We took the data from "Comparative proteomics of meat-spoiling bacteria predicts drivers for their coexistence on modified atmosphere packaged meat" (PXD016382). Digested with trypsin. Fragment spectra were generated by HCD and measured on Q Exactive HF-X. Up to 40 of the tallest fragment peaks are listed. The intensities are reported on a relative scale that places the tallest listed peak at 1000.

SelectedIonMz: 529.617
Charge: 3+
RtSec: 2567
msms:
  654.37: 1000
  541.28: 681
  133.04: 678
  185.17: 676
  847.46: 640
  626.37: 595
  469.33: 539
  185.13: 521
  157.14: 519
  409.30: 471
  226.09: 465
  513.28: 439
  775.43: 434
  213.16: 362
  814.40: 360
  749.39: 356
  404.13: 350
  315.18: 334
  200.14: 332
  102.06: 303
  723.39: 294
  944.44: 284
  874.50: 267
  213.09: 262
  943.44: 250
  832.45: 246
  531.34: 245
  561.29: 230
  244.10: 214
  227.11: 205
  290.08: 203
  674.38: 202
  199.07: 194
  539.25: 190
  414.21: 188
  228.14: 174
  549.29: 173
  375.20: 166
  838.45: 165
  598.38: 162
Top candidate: RQEVLPDPIYNS[Formyl]K (confidence 30%); RQEVLPDPIYNSK[Formyl] (confidence 5%)
Marked peaks under the best match:
  102.06 immonium E
  375.20 y_6^2
  414.21 b_3
  513.28 b_4
  539.25 y_4
  598.38 a_5
  626.37 b_5
  749.39 y_6
  838.45 b_7
  944.44 y_8-17